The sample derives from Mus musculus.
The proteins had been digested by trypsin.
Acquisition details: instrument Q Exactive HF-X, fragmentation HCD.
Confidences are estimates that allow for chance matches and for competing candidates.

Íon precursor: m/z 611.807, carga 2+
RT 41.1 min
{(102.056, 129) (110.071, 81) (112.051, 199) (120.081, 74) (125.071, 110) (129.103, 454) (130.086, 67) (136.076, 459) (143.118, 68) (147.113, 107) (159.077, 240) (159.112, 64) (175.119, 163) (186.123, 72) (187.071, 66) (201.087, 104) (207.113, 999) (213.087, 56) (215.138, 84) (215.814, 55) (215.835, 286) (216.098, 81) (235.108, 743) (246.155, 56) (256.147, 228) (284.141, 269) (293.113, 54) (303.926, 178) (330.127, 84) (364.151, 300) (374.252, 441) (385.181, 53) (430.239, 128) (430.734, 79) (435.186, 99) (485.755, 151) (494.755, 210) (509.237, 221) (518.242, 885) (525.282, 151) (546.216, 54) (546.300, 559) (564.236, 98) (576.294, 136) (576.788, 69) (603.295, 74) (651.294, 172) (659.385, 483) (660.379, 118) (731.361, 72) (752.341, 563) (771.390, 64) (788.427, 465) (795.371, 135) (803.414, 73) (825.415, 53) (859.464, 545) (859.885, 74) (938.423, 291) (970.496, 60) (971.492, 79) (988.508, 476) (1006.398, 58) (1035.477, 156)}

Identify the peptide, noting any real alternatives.
AYEAELGDARK
ID confidence: very strong
Alternative assignments: nothing close

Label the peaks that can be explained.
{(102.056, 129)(imm. E) (110.071, 81)(unassigned) (112.051, 199)(unassigned) (120.081, 74)(unassigned) (125.071, 110)(unassigned) (129.103, 454)(y_1-H2O) (130.086, 67)(y_1-NH3) (136.076, 459)(imm. Y) (143.118, 68)(unassigned) (147.113, 107)(y_1) (159.077, 240)(DA-CO internal) (159.112, 64)(unassigned) (175.119, 163)(unassigned) (186.123, 72)(unassigned) (187.071, 66)(DA internal) (201.087, 104)(EA internal) (207.113, 999)(a_2) (213.087, 56)(unassigned) (215.138, 84)(unassigned) (215.814, 55)(unassigned) (215.835, 286)(unassigned) (216.098, 81)(unassigned) (235.108, 743)(b_2) (246.155, 56)(unassigned) (256.147, 228)(unassigned) (284.141, 269)(unassigned) (293.113, 54)(YE internal) (303.926, 178)(unassigned) (330.127, 84)(EAE internal) (364.151, 300)(b_3) (374.252, 441)(y_3) (385.181, 53)(unassigned) (430.239, 128)(y_8^2) (430.734, 79)(unassigned) (435.186, 99)(b_4) (485.755, 151)(y_9-H2O^2) (494.755, 210)(y_9^2) (509.237, 221)(unassigned) (518.242, 885)(unassigned) (525.282, 151)(unassigned) (546.216, 54)(b_5-H2O) (546.300, 559)(y_5) (564.236, 98)(b_5) (576.294, 136)(y_10^2) (576.788, 69)(unassigned) (603.295, 74)(precursor-NH3^2) (651.294, 172)(unassigned) (659.385, 483)(y_6) (660.379, 118)(unassigned) (731.361, 72)(unassigned) (752.341, 563)(unassigned) (771.390, 64)(unassigned) (788.427, 465)(y_7) (795.371, 135)(unassigned) (803.414, 73)(unassigned) (825.415, 53)(unassigned) (859.464, 545)(y_8) (859.885, 74)(unassigned) (938.423, 291)(unassigned) (970.496, 60)(y_9-H2O) (971.492, 79)(unassigned) (988.508, 476)(y_9) (1006.398, 58)(unassigned) (1035.477, 156)(unassigned)}

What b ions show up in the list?
b2, b3, b4 and b5.

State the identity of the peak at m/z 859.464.
The ion at m/z 859.464 is y_8, corresponding to the last 8 residues (AELGDARK), charge 1+.